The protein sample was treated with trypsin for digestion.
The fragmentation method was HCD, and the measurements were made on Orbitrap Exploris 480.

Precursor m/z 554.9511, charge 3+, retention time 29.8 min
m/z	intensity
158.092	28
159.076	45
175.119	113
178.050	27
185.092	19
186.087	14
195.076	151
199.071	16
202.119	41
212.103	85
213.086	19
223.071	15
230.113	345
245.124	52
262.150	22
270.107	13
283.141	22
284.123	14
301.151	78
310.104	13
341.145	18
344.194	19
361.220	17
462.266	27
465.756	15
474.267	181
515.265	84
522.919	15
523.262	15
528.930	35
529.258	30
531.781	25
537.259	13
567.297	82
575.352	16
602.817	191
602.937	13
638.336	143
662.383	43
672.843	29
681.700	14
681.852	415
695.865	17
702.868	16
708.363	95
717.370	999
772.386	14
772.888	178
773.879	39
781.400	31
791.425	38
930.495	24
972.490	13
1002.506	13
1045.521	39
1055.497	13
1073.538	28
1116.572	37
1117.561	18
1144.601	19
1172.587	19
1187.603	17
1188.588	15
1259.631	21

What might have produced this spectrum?
TQASAAADRESLTVSR
P(correct): 0.99

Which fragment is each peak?
* 158.092 = y1-NH3
* 159.076 = int AS
* 175.119 = y1
* 202.119 = a2
* 212.103 = b2-H2O
* 213.086 = b2-NH3
* 230.113 = b2
* 245.124 = y2-NH3
* 262.150 = y2
* 283.141 = b3-H2O
* 284.123 = b3-NH3
* 301.151 = b3
* 344.194 = y3-NH3
* 361.220 = y3
* 462.266 = y4
* 465.756 = y8-NH3++
* 474.267 = y8++
* 523.262 = y9-NH3++
* 531.781 = y9++
* 567.297 = y10++
* 575.352 = y5
* 602.817 = y11++
* 638.336 = y12++
* 662.383 = y6
* 672.843 = y13-H2O++
* 681.852 = y13++
* 708.363 = y14-H2O++
* 717.370 = y14++
* 772.888 = y15-NH3++
* 781.400 = y15++
* 791.425 = y7
* 930.495 = y8-NH3
* 1045.521 = y9-NH3
* 1116.572 = y10-NH3
* 1187.603 = y11-NH3

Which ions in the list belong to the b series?
b2 and b3.

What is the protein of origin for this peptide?
Activator of Hsp90 ATPase homologue 1/2-like C-terminal domain-containing protein (Rmet_1798, Q1LME9), residues 14 to 29.

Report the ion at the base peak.
The ion y14++ accounts for m/z 717.370: the last 14 residues (ASAAADRESLTVSR), charge 2+.